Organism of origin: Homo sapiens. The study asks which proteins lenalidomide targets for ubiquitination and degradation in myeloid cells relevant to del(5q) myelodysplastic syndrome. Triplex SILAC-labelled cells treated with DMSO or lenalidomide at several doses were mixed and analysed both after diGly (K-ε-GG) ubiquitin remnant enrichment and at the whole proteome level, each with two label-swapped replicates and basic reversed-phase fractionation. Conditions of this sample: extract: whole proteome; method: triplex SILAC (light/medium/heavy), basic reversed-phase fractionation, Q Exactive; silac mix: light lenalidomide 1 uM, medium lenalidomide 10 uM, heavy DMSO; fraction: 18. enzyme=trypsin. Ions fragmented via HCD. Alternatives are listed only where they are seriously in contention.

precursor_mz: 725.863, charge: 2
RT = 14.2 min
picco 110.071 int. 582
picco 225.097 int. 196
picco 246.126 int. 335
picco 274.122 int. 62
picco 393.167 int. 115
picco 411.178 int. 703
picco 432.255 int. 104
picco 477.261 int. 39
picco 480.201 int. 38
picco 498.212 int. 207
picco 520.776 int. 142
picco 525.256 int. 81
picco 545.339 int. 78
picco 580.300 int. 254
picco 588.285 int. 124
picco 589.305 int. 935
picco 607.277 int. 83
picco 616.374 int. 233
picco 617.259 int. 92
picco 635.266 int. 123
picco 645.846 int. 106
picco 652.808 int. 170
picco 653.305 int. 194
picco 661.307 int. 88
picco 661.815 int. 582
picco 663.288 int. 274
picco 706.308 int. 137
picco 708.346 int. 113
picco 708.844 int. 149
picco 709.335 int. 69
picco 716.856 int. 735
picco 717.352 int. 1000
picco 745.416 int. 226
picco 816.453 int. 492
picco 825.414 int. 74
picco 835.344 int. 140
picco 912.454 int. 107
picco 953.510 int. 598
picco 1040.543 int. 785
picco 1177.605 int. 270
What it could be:
1. C[Carbamidomethyl]LHSHAEALREK - secure, 99%
Formula: C60H99N21O19S; Backbone bonds with an ion: 11 of 11; Taxon: Homo sapiens; Residues whose order the peaks leave open: none
Fragment assignments:
Imm-H 110.071
HS internal 225.097
a2 246.126
b2 274.122
b3-H2O 393.167
b3 411.178
y3 432.255
y8++ 477.261
b4-H2O 480.201
b4 498.212
y9++ 520.776
y4 545.339
y10-H2O++ 580.300
b10++ 588.285
y10++ 589.305
a5 607.277
y5 616.374
b5-H2O 617.259
b5 635.266
y11++ 645.846
b11++ 652.808
b11++ isotope 653.305
b6 706.308
precursor-H2O++ 716.856
precursor-NH3++ 717.352
y6 745.416
y7 816.453
b7 835.344
y8 953.510
y9 1040.543
y10 1177.605